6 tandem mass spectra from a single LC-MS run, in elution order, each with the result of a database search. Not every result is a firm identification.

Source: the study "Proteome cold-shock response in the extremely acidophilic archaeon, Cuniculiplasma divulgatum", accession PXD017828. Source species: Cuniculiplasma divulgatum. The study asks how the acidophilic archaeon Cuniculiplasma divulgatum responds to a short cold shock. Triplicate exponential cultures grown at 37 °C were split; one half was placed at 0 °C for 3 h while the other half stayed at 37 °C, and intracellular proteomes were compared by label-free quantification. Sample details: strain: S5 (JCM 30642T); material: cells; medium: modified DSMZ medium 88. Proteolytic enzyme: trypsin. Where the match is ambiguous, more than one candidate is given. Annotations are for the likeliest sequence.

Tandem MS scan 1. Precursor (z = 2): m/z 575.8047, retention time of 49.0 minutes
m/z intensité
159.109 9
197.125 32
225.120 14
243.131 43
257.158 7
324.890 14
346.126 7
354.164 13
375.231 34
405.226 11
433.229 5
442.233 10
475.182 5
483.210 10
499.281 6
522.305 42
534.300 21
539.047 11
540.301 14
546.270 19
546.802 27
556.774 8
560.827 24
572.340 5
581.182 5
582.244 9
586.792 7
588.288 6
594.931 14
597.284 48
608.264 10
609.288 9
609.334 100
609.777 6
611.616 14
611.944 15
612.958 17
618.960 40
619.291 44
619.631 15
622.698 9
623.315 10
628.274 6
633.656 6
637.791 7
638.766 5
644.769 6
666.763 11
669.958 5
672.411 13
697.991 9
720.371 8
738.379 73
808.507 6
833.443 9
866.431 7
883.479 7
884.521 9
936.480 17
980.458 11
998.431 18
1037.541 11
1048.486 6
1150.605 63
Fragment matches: nothing assigned
First choice: no confident match

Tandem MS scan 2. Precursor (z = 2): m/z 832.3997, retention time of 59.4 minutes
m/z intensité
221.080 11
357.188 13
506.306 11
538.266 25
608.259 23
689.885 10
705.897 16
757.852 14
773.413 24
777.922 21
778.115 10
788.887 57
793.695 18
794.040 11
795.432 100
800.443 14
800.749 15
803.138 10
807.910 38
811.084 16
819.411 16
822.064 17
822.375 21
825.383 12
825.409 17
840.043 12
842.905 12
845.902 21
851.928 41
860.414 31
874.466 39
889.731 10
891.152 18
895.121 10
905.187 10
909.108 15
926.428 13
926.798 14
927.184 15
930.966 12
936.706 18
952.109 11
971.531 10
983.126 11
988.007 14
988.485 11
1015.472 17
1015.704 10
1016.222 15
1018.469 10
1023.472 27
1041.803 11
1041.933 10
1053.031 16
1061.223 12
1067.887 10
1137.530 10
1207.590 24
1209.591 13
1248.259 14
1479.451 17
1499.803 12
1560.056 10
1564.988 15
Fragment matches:
* 822.375 = y6
* 825.409 = b8-NH3
First choice: GIDIENSIIMENC(cam)R (prob. 50%)

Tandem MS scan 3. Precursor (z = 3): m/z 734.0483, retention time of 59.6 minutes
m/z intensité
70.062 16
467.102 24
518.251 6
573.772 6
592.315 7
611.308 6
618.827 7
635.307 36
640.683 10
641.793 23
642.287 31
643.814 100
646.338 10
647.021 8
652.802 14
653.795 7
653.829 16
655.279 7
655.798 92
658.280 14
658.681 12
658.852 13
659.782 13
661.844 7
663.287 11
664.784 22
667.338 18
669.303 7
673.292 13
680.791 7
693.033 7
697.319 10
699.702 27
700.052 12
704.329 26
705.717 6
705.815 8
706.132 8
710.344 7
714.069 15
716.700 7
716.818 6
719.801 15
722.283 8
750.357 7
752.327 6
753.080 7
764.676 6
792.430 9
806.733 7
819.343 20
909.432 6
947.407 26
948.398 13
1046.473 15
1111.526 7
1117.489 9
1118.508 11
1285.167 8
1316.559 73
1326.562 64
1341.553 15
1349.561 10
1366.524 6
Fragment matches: nothing assigned
First choice: no peptide assigned

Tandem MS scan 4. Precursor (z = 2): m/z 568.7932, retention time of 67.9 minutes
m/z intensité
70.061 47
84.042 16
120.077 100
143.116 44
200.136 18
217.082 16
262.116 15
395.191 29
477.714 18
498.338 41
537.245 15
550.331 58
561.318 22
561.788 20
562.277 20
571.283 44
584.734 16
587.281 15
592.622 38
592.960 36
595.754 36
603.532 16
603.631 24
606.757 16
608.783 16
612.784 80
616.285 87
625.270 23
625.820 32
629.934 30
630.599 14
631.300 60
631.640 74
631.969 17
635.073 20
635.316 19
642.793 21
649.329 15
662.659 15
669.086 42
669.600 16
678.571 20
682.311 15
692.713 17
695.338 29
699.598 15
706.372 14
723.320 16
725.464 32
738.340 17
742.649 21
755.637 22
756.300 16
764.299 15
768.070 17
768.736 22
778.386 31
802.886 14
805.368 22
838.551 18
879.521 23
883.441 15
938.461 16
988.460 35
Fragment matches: nothing assigned
First choice: none found

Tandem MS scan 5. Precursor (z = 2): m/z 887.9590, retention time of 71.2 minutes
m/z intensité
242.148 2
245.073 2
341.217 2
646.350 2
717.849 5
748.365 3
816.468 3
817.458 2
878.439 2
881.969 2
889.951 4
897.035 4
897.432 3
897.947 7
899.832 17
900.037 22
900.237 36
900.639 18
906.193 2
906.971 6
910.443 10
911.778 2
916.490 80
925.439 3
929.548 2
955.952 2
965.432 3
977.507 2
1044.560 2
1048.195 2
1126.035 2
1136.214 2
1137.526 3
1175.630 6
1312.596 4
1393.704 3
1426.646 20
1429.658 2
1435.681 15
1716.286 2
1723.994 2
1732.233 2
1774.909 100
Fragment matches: nothing assigned
First choice: no peptide assigned

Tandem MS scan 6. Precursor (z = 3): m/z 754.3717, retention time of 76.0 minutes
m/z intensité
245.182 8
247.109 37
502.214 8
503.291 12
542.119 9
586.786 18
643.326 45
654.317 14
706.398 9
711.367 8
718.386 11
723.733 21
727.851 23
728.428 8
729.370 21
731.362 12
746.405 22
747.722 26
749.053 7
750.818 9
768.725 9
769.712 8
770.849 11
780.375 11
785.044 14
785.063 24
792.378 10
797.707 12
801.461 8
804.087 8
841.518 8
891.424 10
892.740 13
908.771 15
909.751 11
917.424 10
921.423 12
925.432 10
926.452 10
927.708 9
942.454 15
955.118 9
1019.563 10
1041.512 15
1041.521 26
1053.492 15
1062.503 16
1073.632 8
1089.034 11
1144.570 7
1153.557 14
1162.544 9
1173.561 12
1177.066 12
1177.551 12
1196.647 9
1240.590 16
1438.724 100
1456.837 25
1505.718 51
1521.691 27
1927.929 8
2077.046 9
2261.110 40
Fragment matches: nothing assigned
First choice: unknown